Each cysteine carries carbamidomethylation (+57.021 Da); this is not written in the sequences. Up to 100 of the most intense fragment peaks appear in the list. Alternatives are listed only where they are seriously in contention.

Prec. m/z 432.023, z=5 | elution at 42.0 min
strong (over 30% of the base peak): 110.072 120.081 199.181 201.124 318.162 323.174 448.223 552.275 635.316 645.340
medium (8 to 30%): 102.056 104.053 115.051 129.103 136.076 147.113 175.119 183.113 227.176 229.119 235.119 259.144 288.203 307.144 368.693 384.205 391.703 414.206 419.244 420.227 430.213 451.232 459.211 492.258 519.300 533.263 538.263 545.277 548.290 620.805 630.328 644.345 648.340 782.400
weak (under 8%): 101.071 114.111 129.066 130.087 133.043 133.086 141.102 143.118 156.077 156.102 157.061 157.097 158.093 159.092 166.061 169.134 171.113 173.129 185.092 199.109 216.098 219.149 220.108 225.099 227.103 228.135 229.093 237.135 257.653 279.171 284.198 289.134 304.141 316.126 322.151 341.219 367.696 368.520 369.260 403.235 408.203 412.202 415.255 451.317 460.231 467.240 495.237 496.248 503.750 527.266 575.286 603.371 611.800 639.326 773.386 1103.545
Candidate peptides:
1. LLGGNSQFVHPSHHPEIMR (prob. 99%)
Mods: none
Observed mass: 2155.079 Da
Ion assignments:
- Q immonium, 101.071
- E immonium, 102.056
- M immonium, 104.053
- H immonium, 110.072
- F immonium, 120.081
- y1-NH3, 158.093
- y1, 175.119
- a2, 199.181
- b2, 227.176
- int(LGG), 228.135
- int(GGN), 229.093
- b3, 284.198
- y2-NH3, 289.134
- int(HPS-H2O), 304.141
- int(GGNS), 316.126
- int(HPS), 322.151
- y5++, 323.174
- b4, 341.219
- y9+++, 368.520
- int(FVH), 384.205
- y6++, 391.703
- y10+++, 414.206
- y3, 419.244
- y7-H2O++, 451.232
- int(HPSH), 459.211
- y7++, 460.231
- y8-NH3++, 495.237
- y12+++, 496.248
- y8++, 503.750
- y4, 548.290
- y9++, 552.275
- y10-H2O++, 611.800
- y10++, 620.805
- y5, 645.340
- y6, 782.400
- y9, 1103.545

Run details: Sample from Homo sapiens. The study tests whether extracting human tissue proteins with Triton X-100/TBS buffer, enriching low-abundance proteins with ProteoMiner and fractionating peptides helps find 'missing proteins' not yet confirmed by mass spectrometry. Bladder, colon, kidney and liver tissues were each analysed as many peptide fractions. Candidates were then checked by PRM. Sample conditions: material: kidney tissue; method: LC-MS/MS, Q Exactive HF. The spectra were recorded with HCD fragmentation.